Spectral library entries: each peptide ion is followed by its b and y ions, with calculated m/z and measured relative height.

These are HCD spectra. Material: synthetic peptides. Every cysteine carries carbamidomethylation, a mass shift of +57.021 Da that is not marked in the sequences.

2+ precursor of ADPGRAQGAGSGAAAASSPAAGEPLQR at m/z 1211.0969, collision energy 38
175.119 11 y(1)
303.178 1 y(2)
513.314 23 y(4)
699.378 2 y(6)
742.348 1 b(18)^2
770.416 2 y(7)
841.453 1 y(8)
938.505 6 y(9)
1025.537 3 y(10)
1112.569 3 y(11)
1118.065 100 y(25)^2
1183.607 4 y(12)
1254.644 3 y(13)
1325.681 3 y(14)
1396.718 2 y(15)
1453.739 2 y(16)
1540.771 1 y(17)
1597.793 2 y(18)
1722.815 5 b(21)
1725.851 3 y(20)
1924.947 1 y(22)

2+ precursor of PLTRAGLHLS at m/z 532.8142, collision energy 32
106.050 4 y(1)
110.071 43 immonium H
211.144 4 b(2)
219.134 10 y(2)
298.679 1 b(6)^2
355.221 2 b(7)^2
356.193 4 y(3)
423.751 100 b(8)^2
427.746 1 y(8)^2
468.293 2 b(4)
480.293 17 b(9)^2
596.352 4 b(6)
597.336 1 y(6)
709.436 65 b(7)
753.437 2 y(7)
846.494 33 b(8)
854.484 10 y(8)
967.568 5 y(9)

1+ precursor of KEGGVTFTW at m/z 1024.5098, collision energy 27
258.145 7 b(2)
306.145 13 y(2)
315.166 16 b(3)
372.188 4 b(4)
471.256 76 b(5)
572.304 54 b(6)
719.372 99 b(7)
767.372 11 y(7)
820.420 100 b(8)
896.415 6 y(8)

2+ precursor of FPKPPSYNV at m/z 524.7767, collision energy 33
118.086 18 y(1)
232.129 35 y(2)
245.128 17 b(2)
327.684 3 b(6)^2
373.223 14 b(3)
409.216 2 b(7)^2
451.243 27 y(8)^2
466.237 5 b(8)^2
470.276 7 b(4)
579.277 9 y(5)
654.361 17 b(6)
676.330 100 y(6)
804.425 32 y(7)
817.424 49 b(7)
901.478 26 y(8)
931.467 20 b(8)

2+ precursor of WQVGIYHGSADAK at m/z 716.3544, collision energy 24
147.113 6 y(1)
218.150 49 y(2)
315.145 92 b(2)
414.214 22 b(3)
548.267 23 y(6)
559.285 31 y(11)^2
584.319 5 b(5)
623.315 20 y(12)^2
685.326 16 y(7)
848.390 40 y(8)
884.441 10 b(7)
961.474 6 y(9)
1018.495 67 y(10)
1099.532 5 b(10)
1117.564 100 y(11)
1214.559 32 b(11)
1285.596 5 b(12)

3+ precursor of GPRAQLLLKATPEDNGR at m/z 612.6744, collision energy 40
155.081 5 b(2)
175.119 33 y(1)
232.140 9 y(2)
255.643 3 b(5)^2
311.183 12 b(3)
312.185 11 b(6)^2
344.156 15 y(6)^2
346.183 100 y(3)
368.727 2 b(7)^2
382.220 7 b(4)
394.680 2 y(7)^2
425.269 2 b(8)^2
461.210 29 y(4)
494.246 5 y(9)^2
510.278 30 b(5)
524.835 10 b(10)^2
575.359 2 b(11)^2
590.253 19 y(5)
623.362 69 b(6)
687.306 94 y(6)
736.446 68 b(7)
788.353 23 y(7)
849.531 32 b(8)
859.390 48 y(8)
977.625 4 b(9)
987.485 12 y(9)
1100.569 4 y(10)

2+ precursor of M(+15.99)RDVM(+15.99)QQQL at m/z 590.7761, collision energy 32
132.102 7 y(1)
259.623 2 b(4)^2
260.160 16 y(2)
304.144 5 b(2)
333.141 29 b(5)^2
388.219 2 y(3)
397.170 39 b(6)^2
419.171 18 b(3)
461.199 25 b(7)^2
518.239 52 b(4)
525.229 11 b(8)^2
665.275 100 b(5)
793.333 53 b(6)
921.392 44 b(7)
1049.450 5 b(8)

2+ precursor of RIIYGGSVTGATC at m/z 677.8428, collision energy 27
179.048 69 y(1)
270.192 2 b(2)
280.096 100 y(2)
351.133 7 y(3)
374.211 1 b(7)^2
383.277 16 b(3)
408.155 8 y(4)
423.745 2 b(8)^2
474.269 6 b(9)^2
502.780 4 b(10)^2
509.202 18 y(5)
538.298 9 b(11)^2
546.340 9 b(4)
588.822 16 b(12)^2
603.361 3 b(5)
608.271 2 y(6)
660.383 3 b(6)
695.303 1 y(7)
747.415 9 b(7)
752.324 1 y(8)
809.346 2 y(9)
846.483 34 b(8)
947.531 29 b(9)
972.409 5 y(10)
1004.552 20 b(10)
1075.589 65 b(11)
1085.493 1 y(11)
1176.637 30 b(12)

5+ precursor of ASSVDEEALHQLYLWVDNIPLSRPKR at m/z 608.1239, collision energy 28
159.076 9 b(2)
175.119 7 y(1)
186.127 1 y(4)^3
215.138 1 y(5)^3
246.108 1 b(3)
285.184 3 y(7)^3
322.204 1 y(5)^2
345.177 1 b(4)
378.746 1 y(6)^2
399.235 1 y(10)^3
400.267 1 y(3)
427.272 44 y(7)^2
432.258 4 y(11)^3
460.204 1 b(5)
483.814 6 y(8)^2
494.284 4 y(12)^3
531.979 1 y(13)^3
540.835 29 y(9)^2
584.267 6 b(11)^2
589.246 1 b(6)
598.349 100 y(10)^2
640.810 6 b(12)^2
647.883 62 y(11)^2
712.401 2 y(17)^3
718.289 1 b(7)
722.341 6 b(13)^2
740.923 29 y(12)^2
750.095 1 y(18)^3
773.774 1 y(19)^3
778.883 3 b(14)^2
797.465 8 y(13)^2
816.789 2 y(20)^3
853.537 1 y(7)
859.803 2 y(21)^3
871.923 1 b(15)^2
878.996 3 y(14)^2
898.145 11 y(22)^3
931.168 1 y(23)^3
935.539 1 y(15)^2
999.568 1 y(16)^2
1039.469 1 b(10)
1068.097 1 y(17)^2
1167.528 1 b(11)
1280.612 3 b(12)
1443.675 2 b(13)
1556.759 3 b(14)

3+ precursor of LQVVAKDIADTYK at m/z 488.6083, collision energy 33
147.113 33 y(1)
242.150 95 b(2)
310.176 41 y(2)
341.218 13 b(3)
377.727 1 b(7)^2
411.224 44 y(3)
440.287 2 b(4)
477.251 28 y(8)^2
512.769 51 y(9)^2
526.251 23 y(4)
562.303 36 y(10)^2
597.288 51 y(5)
611.838 66 y(11)^2
710.372 35 y(6)
754.446 4 b(7)
825.399 100 y(7)
953.494 33 y(8)
1024.531 67 y(9)
1123.599 18 y(10)

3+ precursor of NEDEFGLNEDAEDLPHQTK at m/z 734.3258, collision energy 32
147.113 7 y(1)
244.093 56 b(2)
248.160 12 y(2)
305.669 8 y(5)^2
359.120 29 b(3)
362.211 2 y(6)^2
376.219 15 y(3)
419.725 1 y(7)^2
484.246 1 y(8)^2
488.162 12 b(4)
513.278 16 y(4)
519.764 5 y(9)^2
577.278 4 y(10)^2
610.331 100 y(5)
635.231 3 b(5)
641.799 3 y(11)^2
692.252 4 b(6)
698.821 13 y(12)^2
723.415 24 y(6)
755.363 4 y(13)^2
783.873 13 y(14)^2
805.336 5 b(7)
838.442 24 y(7)
857.408 10 y(15)^2
919.379 2 b(8)
921.929 2 y(16)^2
967.484 20 y(8)
979.442 5 y(17)^2
1038.521 21 y(9)
1153.548 24 y(10)
1282.591 11 y(11)
1396.634 13 y(12)
1509.718 1 y(13)
1566.740 2 y(14)

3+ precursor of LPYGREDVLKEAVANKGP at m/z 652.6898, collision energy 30
116.071 48 y(1)
173.092 100 y(2)
211.144 14 b(2)
301.187 27 y(3)
415.230 15 y(4)
416.203 7 b(7)^2
457.259 23 y(9)^2
465.738 19 b(8)^2
486.267 35 y(5)
513.801 10 y(10)^2
522.280 8 b(9)^2
563.335 21 y(11)^2
585.336 30 y(6)
586.327 35 b(10)^2
587.330 7 b(5)
650.848 57 b(11)^2
656.373 39 y(7)
686.367 36 b(12)^2
735.901 27 b(13)^2
771.420 22 b(14)^2
785.415 46 y(8)
828.441 41 b(15)^2
831.400 38 b(7)
873.463 39 y(16)^2
892.489 81 b(16)^2
913.510 25 y(9)
920.999 27 b(17)^2
921.989 25 y(17)^2
930.468 57 b(8)
1043.552 73 b(9)
1171.647 10 b(10)

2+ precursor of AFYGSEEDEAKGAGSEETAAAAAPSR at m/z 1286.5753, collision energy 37
175.119 13 y(1)
219.113 18 b(2)
262.151 3 y(2)
359.204 46 y(3)
382.176 5 b(3)
430.241 28 y(4)
439.198 5 b(4)
501.278 23 y(5)
526.230 3 b(5)
572.315 26 y(6)
643.352 22 y(7)
655.272 3 b(6)
714.389 16 y(8)
737.368 10 y(16)^2
772.887 4 y(17)^2
784.315 3 b(7)
815.437 25 y(9)
837.408 2 y(18)^2
894.922 3 y(19)^2
899.342 5 b(8)
944.480 17 y(10)
959.443 2 y(20)^2
1023.964 2 y(21)^2
1028.384 3 b(9)
1067.480 2 y(22)^2
1073.522 11 y(11)
1099.422 2 b(10)
1160.554 14 y(12)
1177.523 2 y(24)^2
1217.576 44 y(13)
1227.516 1 b(11)
1284.538 5 b(12)
1288.613 23 y(14)
1345.634 100 y(15)
1355.575 3 b(13)
1473.729 30 y(16)
1544.766 21 y(17)
1673.809 9 y(18)
1788.836 6 y(19)
1917.878 3 y(20)

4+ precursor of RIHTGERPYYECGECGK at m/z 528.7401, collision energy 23
147.113 9 y(1)
204.129 19 b(3)^2
204.134 19 y(2)
254.653 9 b(4)^2
355.633 29 y(6)^2
364.165 13 y(3)
407.251 23 b(3)
420.155 6 y(7)^2
425.219 16 b(10)^3
468.234 100 b(11)^3
493.208 6 y(4)
521.577 18 b(12)^3
550.229 74 y(5)
569.236 15 y(14)^3
637.325 50 b(10)^2
701.847 78 b(11)^2
710.260 50 y(6)
774.316 7 y(12)^2
781.862 7 b(12)^2
802.827 27 y(13)^2
810.373 6 b(13)^2
839.302 12 y(7)
853.351 21 y(14)^2
874.894 7 b(14)^2